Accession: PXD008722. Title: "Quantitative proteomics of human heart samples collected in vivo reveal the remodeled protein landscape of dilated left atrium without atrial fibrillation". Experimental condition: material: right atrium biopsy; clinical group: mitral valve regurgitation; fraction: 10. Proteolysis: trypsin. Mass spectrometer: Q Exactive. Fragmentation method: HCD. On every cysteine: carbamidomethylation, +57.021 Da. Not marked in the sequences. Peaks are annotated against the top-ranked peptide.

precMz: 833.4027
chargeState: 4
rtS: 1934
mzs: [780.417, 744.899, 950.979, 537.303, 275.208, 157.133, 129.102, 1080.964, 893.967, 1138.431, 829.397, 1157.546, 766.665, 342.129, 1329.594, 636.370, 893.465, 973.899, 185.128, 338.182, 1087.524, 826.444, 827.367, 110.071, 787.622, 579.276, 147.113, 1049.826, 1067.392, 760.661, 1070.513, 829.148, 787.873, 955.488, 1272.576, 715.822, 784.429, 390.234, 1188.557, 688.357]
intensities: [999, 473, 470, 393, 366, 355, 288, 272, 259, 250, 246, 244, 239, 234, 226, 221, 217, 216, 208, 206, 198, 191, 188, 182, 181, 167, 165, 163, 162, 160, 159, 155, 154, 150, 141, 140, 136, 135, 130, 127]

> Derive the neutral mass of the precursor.
Take the m/z, subtract 1.00728, multiply what remains by 4, and you get 3329.582 Da.

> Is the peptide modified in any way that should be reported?
Yes, report oxidation to kynurenine on W26.

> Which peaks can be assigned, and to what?
129.102 y1-H2O | 147.113 y1 | 157.133 a2 | 185.128 b2 | 275.208 y2 | 342.129 int PED | 390.234 y3 | 537.303 y4 | 579.276 y9++ | 636.370 y5 | 715.822 y12++ | 744.899 b15++ | 780.417 b16++ | 784.429 b8 | 826.444 y6 | 829.148 parent-NH3++++ | 829.397 parent-NH3++++ 13C | 893.465 b18++ | 893.967 b18++ 13C | 950.979 b19++ | 955.488 y7 | 1070.513 y8 | 1087.524 b22++ | 1157.546 y9 | 1188.557 b24++ | 1272.576 y10 | 1329.594 y11

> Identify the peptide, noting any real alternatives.
1. AITQGNKAPARPAPDAPEDTGDSDEW[Trp->Kynurenin]VFDKK, 90%

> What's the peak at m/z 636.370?
You are looking at y5 at m/z 636.370, which corresponds to the last 5 residues (VFDKK), charge 1+.

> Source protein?
Myosin-binding protein C, cardiac-type (MYBPC3, Q14896), residues 686 to 716.

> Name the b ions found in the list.
b2, b8, b15, b16, b18, b19, b22 and b24.